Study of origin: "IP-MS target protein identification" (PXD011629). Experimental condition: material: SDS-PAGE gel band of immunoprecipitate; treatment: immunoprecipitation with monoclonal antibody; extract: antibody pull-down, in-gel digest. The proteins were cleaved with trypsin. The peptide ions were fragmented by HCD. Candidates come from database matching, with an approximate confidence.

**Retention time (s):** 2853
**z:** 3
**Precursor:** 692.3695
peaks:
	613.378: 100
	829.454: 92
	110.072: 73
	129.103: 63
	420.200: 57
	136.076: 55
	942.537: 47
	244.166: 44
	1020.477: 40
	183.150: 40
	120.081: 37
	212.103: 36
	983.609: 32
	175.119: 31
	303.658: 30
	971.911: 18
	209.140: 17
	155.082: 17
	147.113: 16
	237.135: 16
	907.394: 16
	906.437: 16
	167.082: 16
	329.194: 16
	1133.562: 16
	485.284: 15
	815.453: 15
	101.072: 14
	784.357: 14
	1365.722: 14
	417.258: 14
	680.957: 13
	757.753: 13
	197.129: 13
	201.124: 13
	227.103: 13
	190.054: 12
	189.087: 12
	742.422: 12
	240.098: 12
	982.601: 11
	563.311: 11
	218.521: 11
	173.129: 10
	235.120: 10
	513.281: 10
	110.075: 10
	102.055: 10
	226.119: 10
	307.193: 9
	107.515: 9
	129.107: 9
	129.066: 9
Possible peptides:
  HVYLTYENLLSEPVGGRK (0.99)
Molecular formula: C94H147N25O28
Calculated monoisotopic mass: 2074.0847 Da
Error: +0.9 ppm
Matched intensity: 52%
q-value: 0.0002
Protein match: Mediator of RNA polymerase II transcription subunit 14 (MED14, O60244)
Location: 744-761
Ion assignments:
| m/z | ion |
|---|---|
| 147.113 | y1+ |
| 417.258 | y4+ |
| 613.378 | y6+ |
| 307.193 | y6++ |
| 742.422 | y7+ |
| 829.454 | y8+ |
| 942.537 | y9+ |
| 237.135 | b2+ |
| 513.281 | b4+ |
| 906.437 | b7+ |
| 1020.477 | b8+ |
| 1133.562 | b9+ |
| 129.103 | y1-H2O+ |
| 209.140 | a2+ |
| 173.129 | internal LS-CO |
| 197.129 | internal PV |
| 201.124 | internal LS |
| 227.103 | internal EP |
| 102.055 | immonium E |
| 110.072 | immonium H |
| 136.076 | immonium Y |